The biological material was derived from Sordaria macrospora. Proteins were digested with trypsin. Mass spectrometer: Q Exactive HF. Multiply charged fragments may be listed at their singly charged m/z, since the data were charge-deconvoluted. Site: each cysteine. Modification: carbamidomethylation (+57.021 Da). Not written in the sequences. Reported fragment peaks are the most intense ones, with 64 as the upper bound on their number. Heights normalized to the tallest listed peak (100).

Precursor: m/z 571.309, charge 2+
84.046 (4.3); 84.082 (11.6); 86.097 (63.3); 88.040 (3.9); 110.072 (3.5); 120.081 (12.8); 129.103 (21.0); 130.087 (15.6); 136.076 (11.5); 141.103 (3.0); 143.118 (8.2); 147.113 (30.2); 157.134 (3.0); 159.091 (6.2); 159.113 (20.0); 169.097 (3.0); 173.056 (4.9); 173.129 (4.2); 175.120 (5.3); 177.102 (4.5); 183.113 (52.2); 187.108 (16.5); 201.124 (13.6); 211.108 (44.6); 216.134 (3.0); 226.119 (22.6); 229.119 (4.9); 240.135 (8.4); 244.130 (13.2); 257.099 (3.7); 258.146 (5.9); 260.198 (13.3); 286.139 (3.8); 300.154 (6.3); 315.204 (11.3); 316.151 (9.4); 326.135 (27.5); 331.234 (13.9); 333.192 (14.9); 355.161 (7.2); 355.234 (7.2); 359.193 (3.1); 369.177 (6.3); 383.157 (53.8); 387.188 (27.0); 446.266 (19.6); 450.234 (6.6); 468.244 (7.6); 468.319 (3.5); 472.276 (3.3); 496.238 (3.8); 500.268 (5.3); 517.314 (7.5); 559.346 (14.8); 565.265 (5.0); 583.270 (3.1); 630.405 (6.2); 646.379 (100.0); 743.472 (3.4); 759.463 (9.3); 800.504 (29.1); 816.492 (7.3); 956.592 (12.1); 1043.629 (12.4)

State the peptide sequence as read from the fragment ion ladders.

The precursor at m/z 571.309 with charge 2+ has a neutral mass of 1140.603 Da.

The y ions, taken from the C-terminus, build up from water plus a proton (19.018):
y1 147.113: +128.095 = K
y2 260.198: +113.085 = L/I
y3 331.234: +71.036 = A
y4 446.266: +115.032 = D
y5 559.346: +113.080 = L/I
y6 646.379: +87.033 = S
y7 759.463: +113.084 = L/I
y8 816.492: +57.029 = G
Intact peptide (MH+) less the final y ion: 325.12 = unidentified residues

Start at 1.007 (a proton) and follow the b series from the N-terminus:
b(n) 211.108: +210.101 = unidentified residues
b(n) 326.135: +115.027 = D
b(n) 383.157: +57.022 = G
b(n) 496.238: +113.081 = L/I
b(n) 583.270: +87.032 = S

From these steps alone: [210.101]DGLSLDALK. Leu and Ile weigh the same, so both are written L.

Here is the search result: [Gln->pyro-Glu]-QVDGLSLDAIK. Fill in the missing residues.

[Gln->pyro-Glu]-QV accounts for the 210.101 gap (calc. 210.100).
The whole peptide comes to 1140.603 Da, against 1140.603 measured.

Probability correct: 99%
Peak identities: 646.379 [y6] | 86.097 [imm L/I] | 383.157 [b4] | 183.113 [a2] | 211.108 [b2] | 147.113 [y1] | 326.135 [b3] | 387.188 [int. SLDA] | 129.103 [y1-H2O] | 446.266 [y4] | 130.087 [y1-NH3] | 559.346 [y5] | 331.234 [y3] | 201.124 [int. LS] | 260.198 [y2] | 84.082 [imm K-NH3] | 316.151 [int. SLD] | 759.463 [y7] | 240.135 [int. GLS-H2O] | 468.244 [a5] | 816.492 [y8] | 355.161 [a4] | 300.154 [int. LDA] | 258.146 [int. GLS] | 565.265 [b6-H2O] | 229.119 [int. LD] | 173.056 [int. DG] | 84.046 [a1] | 173.129 [int. LS-CO] | 88.040 [imm D] | 286.139 [int. DGL] | 496.238 [b5] | 583.270 [b6]